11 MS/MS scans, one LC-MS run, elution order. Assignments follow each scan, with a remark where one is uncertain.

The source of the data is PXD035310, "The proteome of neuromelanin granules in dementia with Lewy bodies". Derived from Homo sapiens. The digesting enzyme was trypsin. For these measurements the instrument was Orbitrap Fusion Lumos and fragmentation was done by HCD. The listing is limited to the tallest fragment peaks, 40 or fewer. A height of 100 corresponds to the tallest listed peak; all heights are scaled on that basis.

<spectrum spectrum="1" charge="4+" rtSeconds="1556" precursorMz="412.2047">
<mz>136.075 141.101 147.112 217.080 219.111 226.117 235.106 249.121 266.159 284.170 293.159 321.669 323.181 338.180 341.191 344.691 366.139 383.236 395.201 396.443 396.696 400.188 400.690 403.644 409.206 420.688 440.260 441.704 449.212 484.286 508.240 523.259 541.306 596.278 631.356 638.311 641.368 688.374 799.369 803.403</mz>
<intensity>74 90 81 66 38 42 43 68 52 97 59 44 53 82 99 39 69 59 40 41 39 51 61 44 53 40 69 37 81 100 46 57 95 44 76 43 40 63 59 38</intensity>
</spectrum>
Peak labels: y_2 (341.191) | y_4 (541.306) | y_1 (147.112) | b_4-NH3 (449.212) | y_3 (440.260) | y_5 (688.374) | y_2-H2O (323.181) | b_2 (266.159) | y_8-H2O^2 (508.240) | b_5-NH3 (596.278) | b_3 (395.201) | y_5^2 (344.691) | y_6 (803.403)
Top candidate: KHEAFETDFTVH[Carbamidomethyl]K
Certainty: likely, 70%
Neutral mass: 1644.790 Da

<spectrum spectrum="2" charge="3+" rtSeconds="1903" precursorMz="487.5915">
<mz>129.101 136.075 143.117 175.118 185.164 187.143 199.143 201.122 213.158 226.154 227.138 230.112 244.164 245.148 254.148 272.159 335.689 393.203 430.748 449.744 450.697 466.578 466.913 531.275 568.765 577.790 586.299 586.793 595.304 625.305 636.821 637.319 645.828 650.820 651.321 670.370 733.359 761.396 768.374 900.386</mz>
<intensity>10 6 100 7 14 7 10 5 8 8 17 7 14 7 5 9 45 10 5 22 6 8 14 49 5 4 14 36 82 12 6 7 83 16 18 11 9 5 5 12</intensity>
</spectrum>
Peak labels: a_1 (143.117) | y_11^2 (645.828) | b_10^2 (595.304) | y_9^2 (531.275) | y_6^2 (335.689) | y_8^2 (449.744) | b_10-H2O^2 (586.299) | a_2 (244.164) | y_6 (670.370) | y_7^2 (393.203) | b_2 (272.159) | y_1 (175.118) | y_11-NH3^2 (637.319) | int(TQ) (230.112) | immonium Y (136.075) | y_11-H2O^2 (636.821) | b_2-H2O (254.148) | y_7-NH3 (768.374)
Top candidate: [Carbamidomethyl]-LTQYIDGQGRPR
Certainty: likely, 80%
Neutral mass: 1459.753 Da

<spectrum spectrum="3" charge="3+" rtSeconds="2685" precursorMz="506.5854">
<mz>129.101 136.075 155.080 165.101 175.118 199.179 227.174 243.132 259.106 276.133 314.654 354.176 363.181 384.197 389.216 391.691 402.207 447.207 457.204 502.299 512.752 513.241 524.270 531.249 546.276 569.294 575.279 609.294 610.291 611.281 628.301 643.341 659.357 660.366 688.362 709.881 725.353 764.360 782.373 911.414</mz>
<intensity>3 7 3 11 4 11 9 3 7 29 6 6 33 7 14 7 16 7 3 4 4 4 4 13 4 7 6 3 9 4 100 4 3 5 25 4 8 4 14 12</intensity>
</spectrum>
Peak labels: none made
Top candidate: not identified
Neutral mass: 1516.734 Da

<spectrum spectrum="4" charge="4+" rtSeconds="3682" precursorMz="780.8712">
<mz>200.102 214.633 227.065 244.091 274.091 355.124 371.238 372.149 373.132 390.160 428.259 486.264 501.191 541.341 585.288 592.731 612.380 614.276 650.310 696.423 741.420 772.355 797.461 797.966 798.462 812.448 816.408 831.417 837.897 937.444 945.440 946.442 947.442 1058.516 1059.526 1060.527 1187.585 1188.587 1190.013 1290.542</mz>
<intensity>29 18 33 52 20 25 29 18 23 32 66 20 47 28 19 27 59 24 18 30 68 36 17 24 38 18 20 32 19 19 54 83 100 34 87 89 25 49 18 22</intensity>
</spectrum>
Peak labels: y_7 (741.420) | y_4 (428.259) | y_6 (612.380) | b_2 (200.102) | y_5 (541.341) | b_16^2 (937.444) | y_4^2 (214.633) | y_8 (812.448) | b_20^2 (1190.013)
Top candidate: AQLEALTEHC[Carbamidomethyl]HQLVDQC[Carbamidomethyl]C[Carbamidomethyl]NAEALPVGR picked at isotope +1
Certainty: very likely, 90%
Elemental formula: C128H207N41O44S3
From protein: Sulfotransferase 4A1 (SULT4A1, Q9BR01)
Neutral mass: 3119.456 Da (M+1 peak)
Order not fixed by the main ion series: A1-Q2, L3-Q16, C17-N19, P24-R27

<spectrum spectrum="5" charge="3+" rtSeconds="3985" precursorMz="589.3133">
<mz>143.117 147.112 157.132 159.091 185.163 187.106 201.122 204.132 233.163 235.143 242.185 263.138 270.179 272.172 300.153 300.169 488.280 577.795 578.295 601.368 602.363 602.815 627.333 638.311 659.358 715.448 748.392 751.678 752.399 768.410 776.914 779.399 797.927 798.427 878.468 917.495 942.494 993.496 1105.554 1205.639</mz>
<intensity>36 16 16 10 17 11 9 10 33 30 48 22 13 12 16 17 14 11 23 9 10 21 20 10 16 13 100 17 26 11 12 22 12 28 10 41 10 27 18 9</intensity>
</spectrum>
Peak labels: a_2 (235.143) | y_11^2 (752.399) | b_2 (263.138) | y_9^2 (602.815) | y_8 (1105.554) | y_10^2 (659.358) | y_1-NH3 (187.106) | y_7 (942.494) | immonium W (159.091) | y_1 (204.132)
Top candidate: YVWLVYEQDRPLK[Carbamidomethyl]
Certainty: toss-up, 55%
Other contenders: YVWLVYEQD[Carbamidomethyl]RPLK, long shot, 10%; YVWLVYE[Carbamidomethyl]QDRPLK, long shot, 10%
Too few site-determining ions to place the modification firmly.
Neutral mass: 1764.918 Da

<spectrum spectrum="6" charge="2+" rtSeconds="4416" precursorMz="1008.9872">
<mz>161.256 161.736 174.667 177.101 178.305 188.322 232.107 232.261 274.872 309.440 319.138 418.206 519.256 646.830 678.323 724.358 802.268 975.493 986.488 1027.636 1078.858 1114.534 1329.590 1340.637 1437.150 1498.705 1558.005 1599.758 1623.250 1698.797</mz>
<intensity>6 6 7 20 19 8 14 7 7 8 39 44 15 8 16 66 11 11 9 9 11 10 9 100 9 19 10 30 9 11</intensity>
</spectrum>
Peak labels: y_11 (1340.637) | y_6 (724.358) | b_3 (418.206) | b_2 (319.138) | y_14 (1599.758) | a_1 (177.101) | y_13 (1498.705) | b_4 (519.256) | y_9 (1114.534) | y_8 (986.488)
Top candidate: [Carbamidomethyl]-FNVTGTPEQYVPYSTTR
Certainty: toss-up, 40%
Neutral mass: 2015.960 Da

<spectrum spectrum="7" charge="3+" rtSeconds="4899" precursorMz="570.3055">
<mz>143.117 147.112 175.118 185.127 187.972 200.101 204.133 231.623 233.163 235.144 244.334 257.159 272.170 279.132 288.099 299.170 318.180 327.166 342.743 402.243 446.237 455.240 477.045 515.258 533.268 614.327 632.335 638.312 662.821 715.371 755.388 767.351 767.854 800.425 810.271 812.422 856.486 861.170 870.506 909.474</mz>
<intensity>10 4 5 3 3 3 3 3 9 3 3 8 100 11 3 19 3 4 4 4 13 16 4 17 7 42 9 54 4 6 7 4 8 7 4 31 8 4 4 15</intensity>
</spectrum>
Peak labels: y_2 (272.170) | int(PPSQLD) (638.312) | b_5-H2O (614.327) | y_7 (812.422) | b_2 (299.170) | b_4-H2O (515.258) | y_8^2 (455.240) | y_8 (909.474) | b_3 (446.237) | a_1 (143.117) | b_5 (632.335) | b_4 (533.268) | b_7 (800.425) | y_6 (715.371) | y_1 (175.118)
Top candidate: [Carbamidomethyl]-IQFSVPAPPSQLDPR
Certainty: likely, 75%
Neutral mass: 1707.895 Da

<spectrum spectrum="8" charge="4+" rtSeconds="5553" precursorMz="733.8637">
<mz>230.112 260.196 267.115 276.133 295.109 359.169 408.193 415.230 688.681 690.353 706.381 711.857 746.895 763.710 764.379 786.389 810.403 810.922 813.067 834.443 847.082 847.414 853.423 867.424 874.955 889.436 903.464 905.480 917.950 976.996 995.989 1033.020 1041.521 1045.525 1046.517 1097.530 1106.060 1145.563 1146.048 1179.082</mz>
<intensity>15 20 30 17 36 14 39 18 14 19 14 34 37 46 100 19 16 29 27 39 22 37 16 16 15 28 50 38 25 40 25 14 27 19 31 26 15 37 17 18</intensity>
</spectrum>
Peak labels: y_16^2 (903.464) | y_17^2 (976.996) | y_13^2 (746.895) | y_14^2 (810.922) | y_2 (260.196) | y_12^2 (690.353) | y_20^3 (786.389) | y_20^2 (1179.082) | y_15^2 (874.955) | b_3 (230.112) | b_4-H2O (359.169)
Top candidate: AGTFQAFEQFGQQLLAH[Carbamidomethyl]GHYASPEIK
Certainty: long shot, 15%
Other contenders: AGTFQAFEQFGQQLLAHGH[Carbamidomethyl]YASPEIK, long shot, 15%
Too few site-determining ions to place the modification firmly.
Neutral mass: 2931.426 Da

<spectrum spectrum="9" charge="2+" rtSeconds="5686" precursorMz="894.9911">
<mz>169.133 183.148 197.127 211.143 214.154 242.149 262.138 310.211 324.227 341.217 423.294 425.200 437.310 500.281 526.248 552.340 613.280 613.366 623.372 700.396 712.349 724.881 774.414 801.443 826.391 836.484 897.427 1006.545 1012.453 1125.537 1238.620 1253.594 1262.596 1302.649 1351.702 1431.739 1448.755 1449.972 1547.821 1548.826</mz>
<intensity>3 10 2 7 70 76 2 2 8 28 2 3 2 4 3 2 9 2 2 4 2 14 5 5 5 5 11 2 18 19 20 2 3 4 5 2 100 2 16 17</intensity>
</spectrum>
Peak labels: y_13 (1448.755) | b_2 (242.149) | a_2 (214.154) | b_3 (341.217) | y_11 (1238.620) | y_10 (1125.537) | y_9 (1012.453) | y_14+i (1548.826) | y_14 (1547.821) | y_13^2 (724.881) | y_8 (897.427) | int(PI-CO) (183.148) | y_5 (613.280) | int(PIL) (324.227) | int(PI) (211.143) | y_12 (1351.702) | y_7 (826.391) | y_14^2 (774.414) | y_4 (526.248) | y_3 (425.200) | int(VP-CO) (169.133) | y_13-NH3 (1431.739) | int(PILL) (437.310) | int(PILLDA) (623.372) | int(PILLD) (552.340) | y_6 (712.349) | int(VP) (197.127) | y_2 (262.138) | int(IVP) (310.211) | int(IVPI) (423.294)
Top candidate: [Carbamidomethyl]-AIVPILLDANVSTYDK
Certainty: likely, 70%
Neutral mass: 1787.968 Da

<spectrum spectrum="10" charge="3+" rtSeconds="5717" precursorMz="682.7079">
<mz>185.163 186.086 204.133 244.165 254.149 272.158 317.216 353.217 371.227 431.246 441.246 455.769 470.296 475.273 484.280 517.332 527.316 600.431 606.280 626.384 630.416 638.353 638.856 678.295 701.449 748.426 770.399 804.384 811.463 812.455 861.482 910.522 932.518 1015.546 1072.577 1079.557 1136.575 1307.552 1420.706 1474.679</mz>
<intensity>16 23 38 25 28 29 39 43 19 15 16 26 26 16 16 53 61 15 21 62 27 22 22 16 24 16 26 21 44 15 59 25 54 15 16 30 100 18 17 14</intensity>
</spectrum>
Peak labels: y_11 (1136.575) | b_6 (626.384) | b_5 (527.316) | y_8 (861.482) | y_9 (932.518) | y_5 (517.332) | b_8 (811.463) | b_3-H2O (353.217) | y_3 (317.216) | y_2 (204.133) | y_10 (1079.557) | b_2 (272.158) | b_2-H2O (254.149) | y_6 (630.416) | b_4 (470.296) | a_2 (244.165) | y_7 (701.449) | int(GQ) (186.086) | b_3 (371.227) | y_11-CH4SO (1072.577) | y_8^2 (431.246)
Top candidate: [Carbamidomethyl]-ITVVGVGQVGM[Oxidation]AC[Carbamidomethyl]AISILGK
Certainty: likely, 70%
Neutral mass: 2045.102 Da

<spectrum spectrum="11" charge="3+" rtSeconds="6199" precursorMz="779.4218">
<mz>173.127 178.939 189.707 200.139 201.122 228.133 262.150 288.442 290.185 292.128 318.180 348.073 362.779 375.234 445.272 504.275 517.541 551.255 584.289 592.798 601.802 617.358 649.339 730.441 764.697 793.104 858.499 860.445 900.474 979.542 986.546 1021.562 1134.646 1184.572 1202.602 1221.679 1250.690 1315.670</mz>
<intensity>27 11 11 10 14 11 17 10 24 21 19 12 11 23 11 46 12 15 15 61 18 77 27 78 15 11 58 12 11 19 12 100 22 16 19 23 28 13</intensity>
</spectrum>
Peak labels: y_8 (1021.562) | y_6 (730.441) | y_5 (617.358) | b_10-H2O^2 (592.798) | y_7 (858.499) | y_4 (504.275) | b_11-H2O^2 (649.339) | int(SI-CO) (173.127) | a_2 (290.185) | y_3 (375.234) | y_10 (1221.679) | y_9 (1134.646) | int(YQ) (292.128) | b_10 (1202.602) | b_2 (318.180) | b_10^2 (601.802) | y_2 (262.150) | int(SI) (201.122) | b_11 (1315.670) | b_14^2 (860.445) | b_7 (900.474)
Top candidate: [Carbamidomethyl]-LFEKPLDSQSIYQLIEISR
Certainty: toss-up, 55%
Neutral mass: 2335.244 Da